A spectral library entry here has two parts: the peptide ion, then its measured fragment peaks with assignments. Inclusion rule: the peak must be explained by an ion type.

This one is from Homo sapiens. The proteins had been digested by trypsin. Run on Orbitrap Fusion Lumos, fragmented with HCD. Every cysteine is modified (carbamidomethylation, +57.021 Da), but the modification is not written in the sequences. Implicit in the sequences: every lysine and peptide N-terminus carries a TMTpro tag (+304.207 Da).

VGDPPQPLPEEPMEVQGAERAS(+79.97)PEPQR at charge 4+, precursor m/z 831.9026
picco 175.118: 4.21 <y1>
picco 199.107: 3.78 <PE-CO internal>
picco 226.118: 11.08 <PQ internal>
picco 227.102: 9.48 <PE internal>
picco 323.171: 19.92 <PPQ internal>
picco 356.145: 11.25 <PEE internal>
picco 400.230: 14.77 <y3>
picco 404.282: 5.79 <b1>
picco 461.304: 3.97 <b2>
picco 533.307: 3.88 <PPQPL internal>
picco 576.330: 100.00 <b3>
picco 626.324: 22.96 <y5>
picco 673.383: 26.66 <b4>
picco 739.658: 4.84 <y19^3>
picco 870.498: 4.01 <a6>
picco 882.425: 21.03 <y16-H3PO4^2>
picco 898.493: 36.33 <b6>
picco 931.413: 14.55 <y16^2>
picco 946.946: 9.12 <y17-H3PO4^2>
picco 1011.468: 4.93 <y18-H3PO4^2>
picco 1059.994: 72.31 <y19-H3PO4^2>
picco 1108.629: 3.75 <b8>
picco 1108.982: 29.35 <y19^2>
picco 1116.534: 4.68 <y20-H3PO4^2>
picco 1165.062: 28.98 <y21-H3PO4^2>
picco 1214.049: 9.42 <y21^2>
Match confidence: 0.99

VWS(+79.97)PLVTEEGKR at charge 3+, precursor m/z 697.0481
picco 175.118: 4.48 <y1>
picco 305.213: 4.54 <cleaved tag>
picco 332.724: 4.04 <y3^2>
picco 397.245: 4.08 <y4^2>
picco 404.282: 13.61 <b1>
picco 512.288: 3.72 <y6^2>
picco 659.382: 15.83 <b3-H3PO4>
picco 664.389: 100.00 <p-H3PO4^3>
picco 666.892: 25.15 <y9^2>
picco 794.442: 14.75 <y11-H3PO4^2>
picco 967.504: 3.00 <b5>
picco 1023.573: 6.39 <y6>
picco 1332.779: 4.78 <y9>
picco 1587.867: 2.98 <y11-H3PO4>
Match confidence: 0.99

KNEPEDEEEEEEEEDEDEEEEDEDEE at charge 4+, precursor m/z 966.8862
picco 148.060: 43.55 <y1>
picco 217.081: 24.60 <ED-CO internal>
picco 227.066: 21.15 <ED-H2O internal>
picco 245.076: 83.64 <ED internal>
picco 259.092: 100.00 <y2-H2O>
picco 360.103: 21.86 <DED internal>
picco 370.124: 23.07 <EEE-H2O internal>
picco 374.119: 40.50 <y3-H2O>
picco 388.135: 17.53 <EEE internal>
picco 489.146: 19.45 <EDED internal>
picco 490.805: 45.51 <b3^2>
picco 503.161: 18.49 <y4-H2O>
picco 603.852: 26.76 <b5^2>
picco 618.188: 18.86 <y5-H2O>
picco 661.366: 44.80 <b6^2>
picco 725.887: 53.71 <b7^2>
picco 747.230: 18.16 <y6-H2O>
picco 790.408: 79.10 <b8^2>
picco 854.928: 84.18 <b9^2>
picco 876.272: 15.42 <y7-H2O>
picco 919.450: 84.33 <b10^2>
picco 980.601: 21.59 <b3>
picco 983.971: 72.80 <b11^2>
picco 1039.987: 13.89 <b12-NH3^2>
picco 1048.492: 59.62 <b12^2>
picco 1113.013: 31.05 <b13^2>
picco 1177.534: 17.75 <b14^2>
picco 1235.048: 12.12 <b15^2>
picco 1235.549: 21.64 <b15^2 iso1>
Match confidence: 0.99